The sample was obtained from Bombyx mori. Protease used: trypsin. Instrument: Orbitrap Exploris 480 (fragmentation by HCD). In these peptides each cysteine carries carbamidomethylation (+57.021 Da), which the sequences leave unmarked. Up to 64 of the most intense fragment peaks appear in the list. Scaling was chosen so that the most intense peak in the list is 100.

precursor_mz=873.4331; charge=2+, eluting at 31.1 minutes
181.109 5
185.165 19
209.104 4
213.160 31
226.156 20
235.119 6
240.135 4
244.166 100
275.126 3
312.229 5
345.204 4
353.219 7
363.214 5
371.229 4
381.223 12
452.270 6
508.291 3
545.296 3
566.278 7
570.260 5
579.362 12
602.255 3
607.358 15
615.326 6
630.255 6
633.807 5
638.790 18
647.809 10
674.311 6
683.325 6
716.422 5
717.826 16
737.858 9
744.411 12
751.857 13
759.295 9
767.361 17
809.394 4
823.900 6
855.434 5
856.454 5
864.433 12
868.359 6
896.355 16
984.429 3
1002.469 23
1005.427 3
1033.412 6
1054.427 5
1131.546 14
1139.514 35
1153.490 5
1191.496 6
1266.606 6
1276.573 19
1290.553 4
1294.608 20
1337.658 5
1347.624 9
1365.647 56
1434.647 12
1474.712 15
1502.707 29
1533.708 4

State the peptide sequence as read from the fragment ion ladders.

The precursor sits at m/z 873.4331 with charge 2+, so the neutral mass is 1744.852 Da.

y series, reading in from the C-terminus, initial value water plus a proton (19.018):
y2 244.166: +225.148 = a gap consistent with K + P
y3 381.223: +137.057 = H
y5 615.326: +234.103 = a gap consistent with A + Y, or F + S, or H + P
y? 1139.514: +524.188 = unidentified residues
y? 1276.573: +137.059 = H
y? 1434.647: +158.074 = a gap consistent with A + S, or G + T
y? 1533.708: +99.061 = V
Last y ion to whole peptide (MH+): 212.15 = a gap consistent with L/I + V

b ladder (N-terminus first), start = proton (1.007):
b2 213.160: +212.153 = a gap consistent with L/I + V
b3 312.229: +99.069 = V
b? 607.358: +295.129 = unidentified residues
b? 744.411: +137.053 = H
b? 1131.546: +387.135 = unidentified residues
b? 1294.608: +163.062 = Y
b? 1365.647: +71.039 = A
b? 1502.707: +137.060 = H
MH+ minus water minus the last b ion: 225.14 = a gap consistent with K + P

From these steps alone: (212.153 Da)V(158.074 Da)HH(387.135 Da)YAH(225.148 Da).

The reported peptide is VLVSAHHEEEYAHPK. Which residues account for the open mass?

212.153 = VL (calculated 212.152)
158.074 = SA (calculated 158.069)
387.135 = EEE (calculated 387.128)
225.148 = PK (calculated 225.148)
The whole peptide comes to 1744.853 Da, against 1744.852 measured.

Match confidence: 99%
Fragment ions: {"181.109": "int(AH-CO)", "185.165": "a2+", "209.104": "int(AH)", "213.160": "b2+", "226.156": "y2-H2O+", "235.119": "int(HP)", "244.166": "y2+", "275.126": "int(HH)", "312.229": "b3+", "363.214": "y3-H2O+", "371.229": "int(LVSA)", "381.223": "y3+", "566.278": "b10++", "570.260": "y9++", "579.362": "a6+", "607.358": "b6+", "615.326": "y5+", "638.790": "y10++", "647.809": "b11++", "674.311": "y11++", "683.325": "b12++", "716.422": "a7+", "717.826": "y12++", "744.411": "b7+", "751.857": "b13++", "767.361": "y13++", "823.900": "y14++", "864.433": "precursor-H2O++", "1131.546": "b10+", "1139.514": "y9+", "1266.606": "a11+", "1276.573": "y10+", "1294.608": "b11+", "1337.658": "a12+", "1365.647": "b12+", "1434.647": "y12+", "1474.712": "a13+", "1502.707": "b13+", "1533.708": "y13+"}